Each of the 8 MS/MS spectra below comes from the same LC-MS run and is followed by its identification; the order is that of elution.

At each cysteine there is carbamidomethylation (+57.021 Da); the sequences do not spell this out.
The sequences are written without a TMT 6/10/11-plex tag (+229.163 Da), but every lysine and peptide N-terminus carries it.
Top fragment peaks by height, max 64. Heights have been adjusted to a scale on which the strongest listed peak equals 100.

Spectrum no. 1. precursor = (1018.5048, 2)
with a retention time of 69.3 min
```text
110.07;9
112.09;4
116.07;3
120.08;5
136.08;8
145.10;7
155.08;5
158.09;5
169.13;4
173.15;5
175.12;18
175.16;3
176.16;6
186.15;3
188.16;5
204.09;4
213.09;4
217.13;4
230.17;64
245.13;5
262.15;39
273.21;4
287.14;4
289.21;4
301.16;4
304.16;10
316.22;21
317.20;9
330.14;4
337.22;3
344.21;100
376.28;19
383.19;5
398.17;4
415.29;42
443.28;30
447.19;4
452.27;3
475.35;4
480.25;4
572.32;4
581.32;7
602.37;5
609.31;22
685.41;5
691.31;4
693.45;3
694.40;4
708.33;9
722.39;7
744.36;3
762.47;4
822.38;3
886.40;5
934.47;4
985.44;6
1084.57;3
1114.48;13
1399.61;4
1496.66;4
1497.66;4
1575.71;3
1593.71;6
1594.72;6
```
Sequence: NVPPGLDEYNPFSDSR
How sure: almost certain, 99%
Monoisotopic mass: 2034.9850 Da
Precursor mass error: +4.9 ppm
Bond coverage: 11 of 15
Protein: Secretory carrier-associated membrane protein 1 (Scamp1, Q8K021)
Organism: Mus musculus
Observed mass: 2034.995 Da
Order not shown by the fragments: L6-D7, P11-D14
Fragment assignments:
m/z 112.09: imm. R-NH3
m/z 120.08: imm. F
m/z 136.08: imm. Y
m/z 155.08: int. PG
m/z 158.09: y1-NH3
m/z 175.12: y1
m/z 230.17: cleaved tag
m/z 245.13: y2-NH3
m/z 262.15: y2
m/z 316.22: a1
m/z 344.21: b1
m/z 383.19: int. PGLD
m/z 415.29: a2
m/z 443.28: b2
m/z 447.19: y4-NH3
m/z 480.25: int. PPGLD
m/z 691.31: y6-NH3
m/z 694.40: b5
m/z 708.33: y6
m/z 822.38: y7
m/z 985.44: y8
m/z 1114.48: y9
m/z 1399.61: y12
m/z 1496.66: y13
m/z 1497.66: y13 13C
m/z 1575.71: y14-H2O
m/z 1593.71: y14
m/z 1594.72: y14 13C

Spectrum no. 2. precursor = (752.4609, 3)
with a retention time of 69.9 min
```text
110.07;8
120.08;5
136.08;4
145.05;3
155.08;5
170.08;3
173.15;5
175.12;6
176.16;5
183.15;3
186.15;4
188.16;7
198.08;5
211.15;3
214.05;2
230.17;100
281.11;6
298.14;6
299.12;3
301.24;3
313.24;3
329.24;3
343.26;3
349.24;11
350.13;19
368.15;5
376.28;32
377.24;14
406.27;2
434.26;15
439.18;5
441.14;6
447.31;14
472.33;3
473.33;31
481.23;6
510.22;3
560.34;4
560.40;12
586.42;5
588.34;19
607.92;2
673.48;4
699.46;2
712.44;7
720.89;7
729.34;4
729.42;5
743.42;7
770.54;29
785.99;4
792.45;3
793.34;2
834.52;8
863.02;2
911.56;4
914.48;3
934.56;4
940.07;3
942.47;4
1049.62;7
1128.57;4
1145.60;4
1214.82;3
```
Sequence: FGPGPPCVSKPLLAK
How sure: almost certain, 99%
Monoisotopic mass: 2254.3480 Da
Precursor mass error: +5.7 ppm
Bond coverage: 13 of 14
Protein: Titin (Ttn, A2ASS6)
Organism: Mus musculus
Observed mass: 2254.361 Da
Order not shown by the fragments: P6-C7
Fragment assignments:
m/z 120.08: imm. F
m/z 230.17: cleaved tag
m/z 349.24: a1
m/z 376.28: y1
m/z 377.24: b1
m/z 406.27: a2
m/z 434.26: b2
m/z 447.31: y2
m/z 560.34: a4
m/z 560.40: y3
m/z 588.34: b4
m/z 607.92: y7^2
m/z 673.48: y4
m/z 743.42: b10^2
m/z 770.54: y5
m/z 785.99: y10^2
m/z 834.52: y11^2
m/z 863.02: y12^2
m/z 911.56: y13^2
m/z 914.48: a7
m/z 940.07: y14^2
m/z 942.47: b7
m/z 1128.57: b9
m/z 1214.82: y7

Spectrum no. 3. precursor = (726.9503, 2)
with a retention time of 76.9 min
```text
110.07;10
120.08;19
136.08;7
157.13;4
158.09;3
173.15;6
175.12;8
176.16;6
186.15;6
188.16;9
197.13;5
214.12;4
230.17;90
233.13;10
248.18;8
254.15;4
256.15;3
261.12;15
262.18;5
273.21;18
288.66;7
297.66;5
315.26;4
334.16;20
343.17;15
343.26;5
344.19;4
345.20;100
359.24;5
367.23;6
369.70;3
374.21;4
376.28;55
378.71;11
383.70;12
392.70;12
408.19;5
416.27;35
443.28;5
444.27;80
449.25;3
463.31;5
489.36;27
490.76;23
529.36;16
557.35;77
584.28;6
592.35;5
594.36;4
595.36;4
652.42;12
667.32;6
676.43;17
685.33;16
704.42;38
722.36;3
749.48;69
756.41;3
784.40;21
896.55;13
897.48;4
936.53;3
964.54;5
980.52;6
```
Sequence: DVLFPYIK
How sure: almost certain, 99%
Monoisotopic mass: 1451.8794 Da
Precursor mass error: +4.6 ppm
Bond coverage: 7 of 7
Protein: Enolase-phosphatase E1 (Enoph1, Q8BGB7)
Organism: Mus musculus
Observed mass: 1451.886 Da
Order not shown by the fragments: none
Fragment assignments:
m/z 120.08: imm. F
m/z 136.08: imm. Y
m/z 230.17: cleaved tag
m/z 233.13: int. PY-CO
m/z 261.12: int. PY
m/z 345.20: b1
m/z 374.21: int. PYI
m/z 376.28: y1
m/z 408.19: int. FPY
m/z 416.27: a2
m/z 444.27: b2
m/z 489.36: y2
m/z 529.36: a3
m/z 557.35: b3
m/z 652.42: y3
m/z 676.43: a4
m/z 704.42: b4
m/z 749.48: y4
m/z 896.55: y5
m/z 936.53: a6
m/z 964.54: b6

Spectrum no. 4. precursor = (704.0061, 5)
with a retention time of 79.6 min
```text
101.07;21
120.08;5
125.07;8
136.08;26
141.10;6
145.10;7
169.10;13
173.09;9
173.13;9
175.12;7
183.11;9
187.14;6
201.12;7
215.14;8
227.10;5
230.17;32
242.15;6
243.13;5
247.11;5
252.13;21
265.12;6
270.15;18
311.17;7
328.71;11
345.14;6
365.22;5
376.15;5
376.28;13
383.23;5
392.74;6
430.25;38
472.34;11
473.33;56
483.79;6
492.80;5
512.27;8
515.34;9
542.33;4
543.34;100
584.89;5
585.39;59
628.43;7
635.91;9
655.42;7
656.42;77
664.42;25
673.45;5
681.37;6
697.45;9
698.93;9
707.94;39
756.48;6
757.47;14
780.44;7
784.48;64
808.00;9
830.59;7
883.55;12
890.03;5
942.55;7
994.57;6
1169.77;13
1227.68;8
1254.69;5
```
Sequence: AELIQVTAGDPATLEYTVSGTPELKPK
How sure: almost certain, 99%
Monoisotopic mass: 3514.9743 Da
Precursor mass error: +5.6 ppm
Bond coverage: 16 of 26
Protein: Titin (Ttn, A2ASS6)
Organism: Mus musculus
Observed mass: 3514.994 Da
Order not shown by the fragments: A1-E2, T7-D10, P11-Y16, P22-E23
Fragment assignments:
m/z 101.07: imm. Q
m/z 136.08: imm. Y
m/z 141.10: int. PA-CO
m/z 145.10: int. TA-CO
m/z 169.10: int. PA
m/z 173.09: int. TA
m/z 173.13: int. VT-CO
m/z 183.11: int. VT-H2O
m/z 187.14: int. TL-CO
m/z 201.12: int. VT
m/z 215.14: int. TL
m/z 227.10: int. PE
m/z 230.17: cleaved tag
m/z 242.15: int. IQ
m/z 243.13: int. EL
m/z 247.11: int. YT-H2O
m/z 252.13: int. PAT-H2O
m/z 265.12: int. YT
m/z 270.15: int. PAT
m/z 345.14: int. TAGD
m/z 376.28: y1
m/z 383.23: int. PATL
m/z 430.25: b2
m/z 472.34: y4^2
m/z 473.33: y2
m/z 512.27: int. PATLE
m/z 515.34: a3
m/z 543.34: b3
m/z 585.39: y6^2
m/z 628.43: a4
m/z 635.91: y7^2
m/z 655.42: y8-H2O^2
m/z 656.42: b4
m/z 664.42: y8^2
m/z 697.45: int. PELK
m/z 698.93: y9-H2O^2
m/z 707.94: y9^2
m/z 756.48: a5
m/z 757.47: y10^2
m/z 784.48: b5
m/z 808.00: y11^2
m/z 830.59: y3
m/z 883.55: b6
m/z 1169.77: y6
m/z 1227.68: b10

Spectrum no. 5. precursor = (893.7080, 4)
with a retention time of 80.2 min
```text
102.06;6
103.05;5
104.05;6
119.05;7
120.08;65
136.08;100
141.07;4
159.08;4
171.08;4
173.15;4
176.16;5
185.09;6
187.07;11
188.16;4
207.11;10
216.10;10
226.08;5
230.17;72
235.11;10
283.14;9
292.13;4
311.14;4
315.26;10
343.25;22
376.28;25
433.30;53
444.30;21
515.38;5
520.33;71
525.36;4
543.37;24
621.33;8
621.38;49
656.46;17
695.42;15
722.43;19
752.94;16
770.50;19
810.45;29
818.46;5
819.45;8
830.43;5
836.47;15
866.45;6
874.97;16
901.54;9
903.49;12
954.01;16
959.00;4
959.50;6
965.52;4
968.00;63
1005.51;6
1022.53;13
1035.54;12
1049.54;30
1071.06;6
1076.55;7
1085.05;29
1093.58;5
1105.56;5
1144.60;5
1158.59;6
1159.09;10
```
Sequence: LTVLNMMKDDEGEYAFYAGENTTSGK
How sure: almost certain, 99%
Monoisotopic mass: 3570.7831 Da
Precursor mass error: +5.5 ppm
Bond coverage: 23 of 25
Protein: Titin (Ttn, A2ASS6)
Organism: Mus musculus
Observed mass: 3570.803 Da
Order not shown by the fragments: M7-K8, G19-E20
Fragment assignments:
m/z 102.06: imm. E
m/z 104.05: imm. M
m/z 120.08: imm. F
m/z 136.08: imm. Y
m/z 159.08: int. EG-CO
m/z 187.07: int. EG
m/z 207.11: int. YA-CO
m/z 216.10: int. NT
m/z 230.17: cleaved tag
m/z 235.11: int. YA
m/z 283.14: int. FY-CO
m/z 292.13: int. YAG
m/z 311.14: int. FY
m/z 315.26: a1
m/z 343.25: b1
m/z 376.28: y1
m/z 433.30: y2
m/z 444.30: b2
m/z 515.38: a3
m/z 520.33: y3
m/z 525.36: b3-H2O
m/z 543.37: b3
m/z 621.38: y4
m/z 656.46: b4
m/z 695.42: b8^2
m/z 722.43: y5
m/z 752.94: b9^2
m/z 770.50: b5
m/z 810.45: b10^2
m/z 818.46: y6-H2O
m/z 819.45: y6-NH3
m/z 836.47: y6
m/z 874.97: b11^2
m/z 901.54: b6
m/z 903.49: b12^2
m/z 959.00: b13-H2O^2
m/z 959.50: b13-NH3^2
m/z 968.00: b13^2
m/z 1005.51: y8-NH3
m/z 1022.53: y8
m/z 1049.54: b14^2
m/z 1076.55: y9-NH3
m/z 1085.05: b15^2
m/z 1093.58: y9
m/z 1158.59: b16^2
m/z 1159.09: b16^2 13C

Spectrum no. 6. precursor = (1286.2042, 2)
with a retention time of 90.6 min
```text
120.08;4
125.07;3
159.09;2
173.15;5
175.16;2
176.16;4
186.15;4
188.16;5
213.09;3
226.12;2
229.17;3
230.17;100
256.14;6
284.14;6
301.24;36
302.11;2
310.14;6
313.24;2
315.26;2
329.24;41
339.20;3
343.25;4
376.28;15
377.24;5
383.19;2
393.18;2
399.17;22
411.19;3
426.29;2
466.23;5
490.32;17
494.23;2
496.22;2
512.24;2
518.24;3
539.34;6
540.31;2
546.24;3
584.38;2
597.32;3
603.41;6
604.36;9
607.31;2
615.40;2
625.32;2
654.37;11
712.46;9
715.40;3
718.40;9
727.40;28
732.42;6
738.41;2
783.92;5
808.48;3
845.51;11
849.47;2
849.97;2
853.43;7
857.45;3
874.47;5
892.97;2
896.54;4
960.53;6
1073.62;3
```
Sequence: VPWDFPPDTTLLDLQNNK
How sure: almost certain, 99%
Monoisotopic mass: 2570.3786 Da
Precursor mass error: +5.9 ppm
Bond coverage: 11 of 17
Protein: Decorin (Dcn, P28654)
Organism: Mus musculus
Observed mass: 2570.394 Da
Order not shown by the fragments: W3-D4, P6-L11
Fragment assignments:
m/z 120.08: imm. F
m/z 159.09: imm. W
m/z 230.17: cleaved tag
m/z 301.24: a1
m/z 310.14: int. PPD
m/z 329.24: b1
m/z 376.28: y1
m/z 399.17: int. PWD
m/z 411.19: int. PPDT
m/z 426.29: b2
m/z 490.32: y2
m/z 512.24: int. PPDTT
m/z 546.24: int. PWDF
m/z 584.38: a3
m/z 604.36: y3
m/z 625.32: int. PPDTTL
m/z 715.40: y4-NH3
m/z 727.40: b4
m/z 732.42: y4
m/z 845.51: y5
m/z 849.47: y13^2
m/z 849.97: y13^2 13C
m/z 874.47: b5
m/z 960.53: y6
m/z 1073.62: y7

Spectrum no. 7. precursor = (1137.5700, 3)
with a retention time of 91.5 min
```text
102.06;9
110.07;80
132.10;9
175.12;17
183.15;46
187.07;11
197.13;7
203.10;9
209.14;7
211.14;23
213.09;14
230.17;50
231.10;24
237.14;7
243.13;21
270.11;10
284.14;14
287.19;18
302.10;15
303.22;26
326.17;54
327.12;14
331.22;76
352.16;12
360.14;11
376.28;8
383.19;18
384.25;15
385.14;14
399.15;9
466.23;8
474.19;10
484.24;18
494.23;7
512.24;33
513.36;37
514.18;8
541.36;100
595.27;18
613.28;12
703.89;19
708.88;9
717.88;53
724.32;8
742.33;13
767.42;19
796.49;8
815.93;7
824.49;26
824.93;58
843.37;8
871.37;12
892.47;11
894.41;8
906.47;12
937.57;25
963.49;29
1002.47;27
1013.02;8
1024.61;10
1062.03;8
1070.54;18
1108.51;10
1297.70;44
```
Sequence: TPIPWLSSGEHVDYNVDVGIPLDGETEEL
How sure: almost certain, 99%
Monoisotopic mass: 3409.6768 Da
Precursor mass error: +3.3 ppm
Bond coverage: 15 of 28
Protein: Myozenin-1 (Myoz1, Q9JK37)
Organism: Mus musculus
Observed mass: 3409.688 Da
Order not shown by the fragments: P2-I3, P4-W5, S8-E10, V18-I20, P21-E28
Fragment assignments:
m/z 102.06: imm. E
m/z 110.07: imm. H
m/z 132.10: y1
m/z 183.15: int. PI-CO
m/z 187.07: int. GE
m/z 203.10: int. ET-CO
m/z 209.14: int. HV-CO
m/z 211.14: int. PI
m/z 213.09: int. ET-H2O
m/z 230.17: cleaved tag
m/z 231.10: int. ET
m/z 237.14: int. HV
m/z 243.13: y2-H2O
m/z 284.14: int. PW
m/z 302.10: int. DGE
m/z 303.22: a1
m/z 326.17: int. PLD
m/z 331.22: b1
m/z 352.16: int. HVD
m/z 360.14: int. ETE
m/z 383.19: int. PLDG
m/z 512.24: int. PLDGE
m/z 513.36: a3
m/z 541.36: b3
m/z 613.28: int. PLDGET
m/z 708.88: b11-H2O^2
m/z 717.88: b11^2
m/z 767.42: b12^2
m/z 796.49: a5
m/z 815.93: b13-H2O^2
m/z 824.49: b5
m/z 824.93: b13^2
m/z 906.47: b14^2
m/z 937.57: b6
m/z 963.49: b15^2
m/z 1002.47: y9
m/z 1013.02: b16^2
m/z 1024.61: b7
m/z 1062.03: b17-NH3^2
m/z 1070.54: b17^2
m/z 1297.70: b10

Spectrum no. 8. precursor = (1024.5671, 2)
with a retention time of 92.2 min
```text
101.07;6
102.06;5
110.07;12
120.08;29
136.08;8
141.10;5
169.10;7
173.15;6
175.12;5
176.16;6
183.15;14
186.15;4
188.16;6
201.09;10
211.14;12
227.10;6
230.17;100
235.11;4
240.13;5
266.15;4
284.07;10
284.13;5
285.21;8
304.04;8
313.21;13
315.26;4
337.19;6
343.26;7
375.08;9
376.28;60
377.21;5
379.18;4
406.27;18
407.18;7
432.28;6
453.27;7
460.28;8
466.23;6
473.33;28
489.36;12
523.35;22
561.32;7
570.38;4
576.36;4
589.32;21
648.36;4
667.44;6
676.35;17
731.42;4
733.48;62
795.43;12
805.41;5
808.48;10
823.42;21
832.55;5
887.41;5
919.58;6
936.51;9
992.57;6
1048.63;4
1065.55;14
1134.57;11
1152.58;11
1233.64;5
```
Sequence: M(ox)FESFIESVPLFK
How sure: almost certain, 99%
Monoisotopic mass: 2047.1106 Da
Precursor mass error: +4.4 ppm
Bond coverage: 8 of 12
Protein: cAMP-dependent protein kinase type II-alpha regulatory subunit (Prkar2a, P12367)
Organism: Mus musculus
Observed mass: 2047.120 Da
Order not shown by the fragments: F2-F5, P10-L11
Fragment assignments:
m/z 102.06: imm. E
m/z 120.08: imm. F
m/z 230.17: cleaved tag
m/z 376.28: y1
m/z 377.21: b1
m/z 460.28: b2-CH4SO
m/z 523.35: y2
m/z 589.32: b3-CH4SO
m/z 676.35: b4-CH4SO
m/z 733.48: y4
m/z 823.42: b5-CH4SO
m/z 832.55: y5
m/z 887.41: b5
m/z 919.58: y6
m/z 936.51: b6-CH4SO
m/z 992.57: parent-CH4SO^2
m/z 1048.63: y7
m/z 1065.55: b7-CH4SO
m/z 1152.58: b8-CH4SO

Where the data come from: Organism(s): Mus musculus. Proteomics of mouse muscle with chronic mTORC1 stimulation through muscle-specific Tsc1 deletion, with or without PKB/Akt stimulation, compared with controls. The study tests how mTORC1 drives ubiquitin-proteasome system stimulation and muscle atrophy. Experimental condition: material: skeletal muscle. Protease: trypsin. Instrument = Q Exactive HF.